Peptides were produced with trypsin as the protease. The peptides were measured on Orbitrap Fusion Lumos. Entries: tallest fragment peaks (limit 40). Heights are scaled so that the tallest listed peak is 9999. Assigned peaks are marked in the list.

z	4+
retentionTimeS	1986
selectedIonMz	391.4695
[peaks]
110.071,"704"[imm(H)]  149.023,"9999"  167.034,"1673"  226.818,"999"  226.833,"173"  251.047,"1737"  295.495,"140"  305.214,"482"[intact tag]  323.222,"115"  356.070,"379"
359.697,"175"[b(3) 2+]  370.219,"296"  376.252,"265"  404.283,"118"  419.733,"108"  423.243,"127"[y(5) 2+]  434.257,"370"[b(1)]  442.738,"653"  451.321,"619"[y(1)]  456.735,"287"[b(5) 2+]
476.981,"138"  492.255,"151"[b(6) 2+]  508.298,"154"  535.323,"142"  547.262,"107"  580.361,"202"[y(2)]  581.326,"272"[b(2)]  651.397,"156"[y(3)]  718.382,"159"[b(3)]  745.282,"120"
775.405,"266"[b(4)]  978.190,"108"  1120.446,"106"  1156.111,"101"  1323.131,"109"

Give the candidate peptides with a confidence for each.
(tmtpro)-T(fo)FHGHAEK(tmtpro)
Match probability: 90%
Runners-up: none

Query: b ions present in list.
b1, b2, b3, b4, b5 and b6.

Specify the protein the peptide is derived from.
Small ribosomal subunit protein uS19 (rpsS, Q6MJ18), residues 79 to 86.

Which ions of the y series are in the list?
y1, y2, y3 and y5.

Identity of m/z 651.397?
The peak at m/z 651.397 is assigned to y(3), which represents the last 3 residues (AEK), charge 1+.